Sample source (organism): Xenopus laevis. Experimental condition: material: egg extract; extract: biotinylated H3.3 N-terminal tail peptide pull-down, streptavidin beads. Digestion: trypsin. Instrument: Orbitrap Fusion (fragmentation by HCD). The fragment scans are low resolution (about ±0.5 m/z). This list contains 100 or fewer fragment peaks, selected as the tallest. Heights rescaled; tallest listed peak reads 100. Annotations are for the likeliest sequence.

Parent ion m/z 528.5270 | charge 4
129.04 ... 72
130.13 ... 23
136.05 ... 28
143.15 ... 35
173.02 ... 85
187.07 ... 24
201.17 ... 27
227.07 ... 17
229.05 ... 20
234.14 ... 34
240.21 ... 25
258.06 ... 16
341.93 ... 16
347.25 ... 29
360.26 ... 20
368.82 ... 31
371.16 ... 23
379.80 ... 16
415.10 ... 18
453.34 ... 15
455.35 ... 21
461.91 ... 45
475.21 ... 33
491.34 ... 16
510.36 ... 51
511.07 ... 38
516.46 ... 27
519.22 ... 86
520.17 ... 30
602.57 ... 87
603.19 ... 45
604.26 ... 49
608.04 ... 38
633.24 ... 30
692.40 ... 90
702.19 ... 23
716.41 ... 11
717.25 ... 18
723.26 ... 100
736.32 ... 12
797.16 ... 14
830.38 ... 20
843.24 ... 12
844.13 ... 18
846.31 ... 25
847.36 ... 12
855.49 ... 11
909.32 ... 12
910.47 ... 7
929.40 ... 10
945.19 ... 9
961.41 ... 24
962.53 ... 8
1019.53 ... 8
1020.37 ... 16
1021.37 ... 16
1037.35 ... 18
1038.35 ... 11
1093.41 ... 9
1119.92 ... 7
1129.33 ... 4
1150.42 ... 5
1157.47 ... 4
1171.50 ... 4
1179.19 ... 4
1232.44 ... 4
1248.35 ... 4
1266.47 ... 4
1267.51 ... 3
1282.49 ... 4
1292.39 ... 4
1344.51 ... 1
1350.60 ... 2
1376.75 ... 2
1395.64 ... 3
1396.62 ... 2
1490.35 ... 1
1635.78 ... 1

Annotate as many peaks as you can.
234.14 (y2), 347.25 (y3), 475.21 (y4), 604.26 (y5), 717.25 (y6), 846.31 (y7), 961.41 (y8), 371.16 (b3), 736.32 (b6), 368.82 (b6(2+)), 461.91 (b8(2+)), 1037.35 (b9), 519.22 (b9(2+)), 1150.42 (b10), 633.24 (b11(2+)), 129.04 (y1-H2O), 1171.50 (y10-H2O), 603.19 (b5-H2O), 510.36 (b9-H2O(2+)), 1248.35 (b11-NH3), 847.36 (y7+i), 962.53 (y8+i), 1038.35 (b9+i)

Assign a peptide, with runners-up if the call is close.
{"KIEHLDADDIDEIEKISK": "high, 99%"}

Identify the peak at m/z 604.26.
The m/z 604.26 peak is y5, meaning the last 5 residues (EKISK), charge 1+.

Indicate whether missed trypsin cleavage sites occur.
2, C-terminal to K1 and K15.

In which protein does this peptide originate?
RNA helicase (ddx19b.L, A0A974CHH4), residues 471 to 488; it is shared, with other genes numbering 1.